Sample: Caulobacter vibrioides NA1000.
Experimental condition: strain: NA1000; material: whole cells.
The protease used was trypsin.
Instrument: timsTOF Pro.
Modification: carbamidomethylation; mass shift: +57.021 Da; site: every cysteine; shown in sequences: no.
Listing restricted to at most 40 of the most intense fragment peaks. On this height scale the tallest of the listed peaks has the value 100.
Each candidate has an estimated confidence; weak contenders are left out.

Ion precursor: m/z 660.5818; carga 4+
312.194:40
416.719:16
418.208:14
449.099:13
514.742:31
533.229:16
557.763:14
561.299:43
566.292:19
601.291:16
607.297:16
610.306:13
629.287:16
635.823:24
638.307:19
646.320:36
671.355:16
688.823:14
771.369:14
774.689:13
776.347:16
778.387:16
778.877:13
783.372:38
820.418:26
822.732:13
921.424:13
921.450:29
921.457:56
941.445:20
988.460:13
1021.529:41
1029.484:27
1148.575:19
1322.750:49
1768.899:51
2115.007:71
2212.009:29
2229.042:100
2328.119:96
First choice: TPIVNGCEFRPGLAVSSAHIDNER
Confidence: probable, 90%
Modifications: only the fixed ones; Calculated mass: 2638.2922 Da; Precursor mass error: +2.2 ppm; Share of listed intensity explained: 51%; Cleavages seen: 11 of 23; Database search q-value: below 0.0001; Source protein: LacI-family transcriptional regulator (CCNA_01699, A0A0H3CA26); Location: 141-164
Fragment assignments:
312.194:40 (b3)
416.719:16 (unassigned)
418.208:14 (y3)
449.099:13 (unassigned)
514.742:31 (y9++)
533.229:16 (y4)
557.763:14 (unassigned)
561.299:43 (unassigned)
566.292:19 (unassigned)
601.291:16 (unassigned)
607.297:16 (unassigned)
610.306:13 (unassigned)
629.287:16 (y5-NH3)
635.823:24 (unassigned)
638.307:19 (unassigned)
646.320:36 (y5)
671.355:16 (unassigned)
688.823:14 (unassigned)
771.369:14 (unassigned)
774.689:13 (unassigned)
776.347:16 (unassigned)
778.387:16 (unassigned)
778.877:13 (unassigned)
783.372:38 (y6)
820.418:26 (unassigned)
822.732:13 (unassigned)
921.424:13 (unassigned)
921.450:29 (unassigned)
921.457:56 (unassigned)
941.445:20 (y8)
988.460:13 (unassigned)
1021.529:41 (unassigned)
1029.484:27 (y18++)
1148.575:19 (unassigned)
1322.750:49 (unassigned)
1768.899:51 (y16)
2115.007:71 (y19)
2212.009:29 (y20-NH3)
2229.042:100 (y20)
2328.119:96 (y21)